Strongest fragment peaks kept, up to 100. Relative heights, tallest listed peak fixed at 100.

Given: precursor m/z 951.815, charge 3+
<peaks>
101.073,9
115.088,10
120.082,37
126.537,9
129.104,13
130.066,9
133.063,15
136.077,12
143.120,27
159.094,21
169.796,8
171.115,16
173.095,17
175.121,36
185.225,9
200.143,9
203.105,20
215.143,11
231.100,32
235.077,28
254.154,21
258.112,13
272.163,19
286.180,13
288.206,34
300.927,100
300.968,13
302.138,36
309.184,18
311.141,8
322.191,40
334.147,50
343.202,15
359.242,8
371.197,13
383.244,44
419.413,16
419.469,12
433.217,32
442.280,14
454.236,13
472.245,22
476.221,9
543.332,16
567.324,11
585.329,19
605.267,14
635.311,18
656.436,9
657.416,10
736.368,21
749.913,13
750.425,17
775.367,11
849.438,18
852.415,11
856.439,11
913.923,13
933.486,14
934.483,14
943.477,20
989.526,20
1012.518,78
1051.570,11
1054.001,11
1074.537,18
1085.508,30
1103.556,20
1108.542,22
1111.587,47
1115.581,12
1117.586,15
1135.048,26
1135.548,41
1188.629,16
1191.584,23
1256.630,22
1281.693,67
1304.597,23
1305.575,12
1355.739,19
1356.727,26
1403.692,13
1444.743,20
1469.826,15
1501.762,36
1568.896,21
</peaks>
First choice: GLTAEIVTEISNMKEEPQWM[Oxidation]LDFR - 85%
Formula: C125H197N31O41S2 | Backbone bonds with an ion: 10 of 23 | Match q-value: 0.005 | From protein: Fe-S cluster assembly protein SufB (sufB, A0A1D2KL64) | Residues: 28-51 | Measured neutral mass: 2852.423 Da
Fragment annotation: [(175.121, "y1"), (322.191, "y2"), (1108.542, "y8"), (913.923, "y14²⁺"), (1085.508, "y17²⁺"), (1135.048, "y18²⁺"), (1191.584, "y19²⁺"), (171.115, "b2"), (272.163, "b3"), (343.202, "b4"), (472.245, "b5"), (585.329, "b6"), (254.154, "b3-H2O"), (454.236, "b5-H2O"), (567.324, "b6-H2O"), (143.120, "a2"), (286.180, "internal LTA"), (101.073, "imm Q"), (120.082, "imm F"), (159.094, "imm W"), (1135.548, "y18²⁺+i")]
Likely also present: TEATGYGLVYLTDEMLK (2+), giving b2 231.100, b3 302.138, y5 635.311, y6 736.368, y8 1012.518, y9 1111.587, y11 1281.693

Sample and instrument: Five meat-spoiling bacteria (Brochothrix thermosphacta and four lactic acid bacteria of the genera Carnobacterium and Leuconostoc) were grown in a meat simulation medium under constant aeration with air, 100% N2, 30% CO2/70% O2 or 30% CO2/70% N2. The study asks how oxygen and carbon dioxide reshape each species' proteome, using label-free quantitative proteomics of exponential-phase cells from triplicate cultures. The sample: material: bacterial cells; medium: meat simulation medium; time: exponential growth phase. Proteins were digested with trypsin. Peptides were fragmented with HCD and the spectra were recorded on Q Exactive HF-X.